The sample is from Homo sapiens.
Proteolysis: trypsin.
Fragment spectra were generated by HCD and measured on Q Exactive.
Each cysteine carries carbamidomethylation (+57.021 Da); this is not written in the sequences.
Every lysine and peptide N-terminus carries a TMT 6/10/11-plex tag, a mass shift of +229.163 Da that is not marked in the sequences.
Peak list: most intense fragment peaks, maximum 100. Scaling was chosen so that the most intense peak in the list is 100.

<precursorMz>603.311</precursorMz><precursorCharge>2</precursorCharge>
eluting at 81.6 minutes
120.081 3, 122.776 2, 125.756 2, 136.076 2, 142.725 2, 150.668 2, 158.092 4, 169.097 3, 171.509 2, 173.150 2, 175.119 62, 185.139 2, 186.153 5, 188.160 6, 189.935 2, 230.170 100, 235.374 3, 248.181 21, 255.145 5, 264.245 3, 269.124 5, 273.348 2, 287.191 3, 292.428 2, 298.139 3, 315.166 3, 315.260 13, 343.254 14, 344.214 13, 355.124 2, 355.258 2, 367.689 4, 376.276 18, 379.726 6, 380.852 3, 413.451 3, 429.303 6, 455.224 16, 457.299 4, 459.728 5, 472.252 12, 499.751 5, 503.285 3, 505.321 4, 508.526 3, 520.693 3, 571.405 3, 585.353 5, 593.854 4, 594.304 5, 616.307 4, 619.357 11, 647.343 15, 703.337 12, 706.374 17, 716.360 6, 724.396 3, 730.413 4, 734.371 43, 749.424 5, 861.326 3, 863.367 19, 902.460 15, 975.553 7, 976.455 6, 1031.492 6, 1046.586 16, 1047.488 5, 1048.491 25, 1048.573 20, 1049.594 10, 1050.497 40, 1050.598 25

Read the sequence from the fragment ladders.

The precursor's neutral mass is 1204.607 Da, given m/z 603.311 and charge 2+.

The y-ion series, read from the C-terminus, with a start of 19.018 (water plus a proton):
y1 175.119: +156.101 = R
y(n) 472.252: +297.133 = an unread stretch
y(n) 616.307: +144.055 = a mass that would fit G + S
y(n) 703.337: +87.030 = S
y(n) 863.367: +160.030 = C(+57.02)
The whole peptide (MH+) lies 342.25 above the last y ion, matching L/I with the terminal +229.16

b series, N-terminal end first, starting from the mass of a proton (1.007):
b1 343.254: +342.247 = L/I with the terminal +229.16
b2 503.285: +160.031 = C(+57.02)
b4 647.343: +144.058 = a mass that would fit G + S
b5 734.371: +87.028 = S
b7 902.460: +168.089 = a mass that would fit A + P
Taking water and the last b ion from MH+ leaves 285.14 = a mass that would fit E + R, or V + W

From b 647.343, y 616.307 and the neutral mass: 57.03 = G
From b 902.460, y 175.119 and the neutral mass: 129.04 = E

That gives LCSGS[168.089]ER; these steps do not settle the rest. L = Leu or Ile.

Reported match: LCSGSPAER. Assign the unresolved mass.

PA accounts for the 168.089 gap (calc. 168.090).
Calculated mass 1204.607 Da; observed 1204.607 Da.

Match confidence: confident
Peaks accounted for:
175.12: y(1)
472.25: y(4)
616.31: y(6)
703.34: y(7)
863.37: y(8)
343.25: b(1)
503.29: b(2)
647.34: b(4)
734.37: b(5)
902.46: b(7)
158.09: y(1)-NH3
455.22: y(4)-NH3
716.36: b(5)-H2O
315.26: a(1)
706.37: a(5)
594.30: parent-H2O++
298.14: PAE internal
230.17: tag ion